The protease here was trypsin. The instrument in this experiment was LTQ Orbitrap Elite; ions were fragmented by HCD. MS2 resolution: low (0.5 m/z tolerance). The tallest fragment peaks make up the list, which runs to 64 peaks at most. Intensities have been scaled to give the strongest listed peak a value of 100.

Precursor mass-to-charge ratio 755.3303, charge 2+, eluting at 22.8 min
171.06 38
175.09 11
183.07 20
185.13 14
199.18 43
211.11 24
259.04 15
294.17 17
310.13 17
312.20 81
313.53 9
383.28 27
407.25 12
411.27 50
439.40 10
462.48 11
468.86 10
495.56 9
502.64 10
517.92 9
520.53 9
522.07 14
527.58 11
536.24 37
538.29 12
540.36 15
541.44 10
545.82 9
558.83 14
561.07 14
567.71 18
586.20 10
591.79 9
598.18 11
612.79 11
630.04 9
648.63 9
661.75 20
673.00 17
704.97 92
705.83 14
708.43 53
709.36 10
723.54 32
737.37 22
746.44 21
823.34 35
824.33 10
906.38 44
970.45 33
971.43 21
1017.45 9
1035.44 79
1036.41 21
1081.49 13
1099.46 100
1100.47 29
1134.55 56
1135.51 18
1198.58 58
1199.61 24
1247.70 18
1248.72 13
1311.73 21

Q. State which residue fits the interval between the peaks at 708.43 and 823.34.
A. Spacing 114.91 -> aspartate (D), residue mass 115.03.

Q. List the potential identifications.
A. TPLVEM(+15.99)DGDEMTR [0.99]

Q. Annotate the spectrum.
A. y1 (175.09), y3 (407.25), y4 (536.24), y6 (708.43), y7 (823.34), y8 (970.45), y9 (1099.46), y10 (1198.58), y11 (1311.73), y12++ (704.97), b2 (199.18), b3 (312.20), b4 (411.27), b5 (540.36), y9-H2O (1081.49), b3-H2O (294.17), a2 (171.06), a4 (383.28), p-H2O++ (746.44), y6 13C (709.36), y7 13C (824.33), y8 13C (971.43), y9 13C (1100.47), y10 13C (1199.61)

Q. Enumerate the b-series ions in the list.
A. b2, b3, b4 and b5.

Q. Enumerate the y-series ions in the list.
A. y1, y3, y4, y6, y7, y8, y9, y10, y11 and y12.

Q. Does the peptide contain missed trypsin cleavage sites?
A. There are none.